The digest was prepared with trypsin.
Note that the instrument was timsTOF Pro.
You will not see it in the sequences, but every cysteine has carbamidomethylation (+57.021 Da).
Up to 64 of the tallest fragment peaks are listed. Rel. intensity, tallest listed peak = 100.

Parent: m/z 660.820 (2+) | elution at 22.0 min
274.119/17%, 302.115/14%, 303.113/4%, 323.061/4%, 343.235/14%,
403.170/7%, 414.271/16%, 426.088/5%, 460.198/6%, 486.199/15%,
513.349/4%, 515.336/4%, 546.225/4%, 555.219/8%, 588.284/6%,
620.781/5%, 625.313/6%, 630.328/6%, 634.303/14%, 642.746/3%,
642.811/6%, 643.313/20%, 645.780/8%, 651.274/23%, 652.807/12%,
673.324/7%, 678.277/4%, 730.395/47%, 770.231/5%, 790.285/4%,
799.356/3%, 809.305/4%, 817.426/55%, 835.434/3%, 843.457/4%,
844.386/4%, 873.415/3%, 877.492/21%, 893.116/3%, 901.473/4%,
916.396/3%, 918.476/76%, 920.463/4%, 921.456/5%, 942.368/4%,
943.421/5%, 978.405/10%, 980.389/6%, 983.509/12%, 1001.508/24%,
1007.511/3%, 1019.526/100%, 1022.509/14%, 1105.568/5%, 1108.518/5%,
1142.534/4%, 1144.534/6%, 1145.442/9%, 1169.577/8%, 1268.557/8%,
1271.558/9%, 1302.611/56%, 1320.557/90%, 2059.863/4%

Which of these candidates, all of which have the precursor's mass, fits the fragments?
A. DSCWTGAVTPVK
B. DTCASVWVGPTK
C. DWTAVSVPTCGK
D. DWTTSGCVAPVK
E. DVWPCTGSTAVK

Answer: D

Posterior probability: 99%
Peaks accounted for: {"1019.526": "y10", "918.476": "y9", "817.426": "y8", "730.395": "y7", "1001.508": "y10-H2O", "274.119": "a2", "414.271": "y4", "486.199": "b4-H2O", "302.115": "b2", "343.235": "y3", "978.405": "b9", "790.285": "b7-H2O", "513.349": "y5"}